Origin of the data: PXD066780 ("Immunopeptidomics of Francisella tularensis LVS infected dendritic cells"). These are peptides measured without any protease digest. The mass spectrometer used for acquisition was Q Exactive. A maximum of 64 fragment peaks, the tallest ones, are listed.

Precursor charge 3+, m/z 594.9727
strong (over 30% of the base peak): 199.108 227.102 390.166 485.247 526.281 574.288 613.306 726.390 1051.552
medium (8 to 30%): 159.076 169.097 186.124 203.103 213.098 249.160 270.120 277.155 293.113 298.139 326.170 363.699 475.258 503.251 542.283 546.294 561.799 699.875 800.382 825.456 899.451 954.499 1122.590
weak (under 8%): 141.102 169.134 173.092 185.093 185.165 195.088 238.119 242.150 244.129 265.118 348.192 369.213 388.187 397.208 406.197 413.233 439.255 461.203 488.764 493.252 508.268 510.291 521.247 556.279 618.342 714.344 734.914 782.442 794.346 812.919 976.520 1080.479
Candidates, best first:
1. GTPEYLAPEVIQSKGHG (99%)
Modified residues: none
Calculated monoisotopic mass: 1781.8948 Da
Intensity explained: 84%
Bond coverage: 12 of 16
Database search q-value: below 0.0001
Observed mass: 1781.896 Da
Order not fixed by the main ion series: G1-T2, P3-E4, S13-K14, H16-G17
Labelled peaks: 141.10 [internal-AP-CO], 159.08 [b2], 169.10 [internal-AP], 186.12 [internal-KG], 195.09 [y2-H2O], 199.11 [internal-TP], 213.10 [y2], 227.10 [internal-PE], 238.12 [b3-H2O], 242.15 [internal-IQ], 249.16 [internal-YL-CO], 265.12 [internal-EY-CO], 270.12 [y3], 277.16 [internal-YL], 293.11 [internal-EY], 298.14 [internal-APE], 326.17 [internal-PEV], 348.19 [internal-YLA], 363.70 [y7++], 388.19 [internal-EYL-H2O], 390.17 [internal-PEY], 397.21 [internal-APEV], 406.20 [internal-EYL], 413.23 [y8++], 439.26 [internal-PEVI], 485.25 [y5], 503.25 [internal-PEYL], 526.28 [y10++], 542.28 [y15+++], 561.80 [y11++], 574.29 [internal-PEYLA], 613.31 [y6], 618.34 [y12++], 699.88 [y13++], 714.34 [b7-H2O], 726.39 [y7], 812.92 [y15++], 825.46 [y8], 954.50 [y9], 1051.55 [y10], 1122.59 [y11]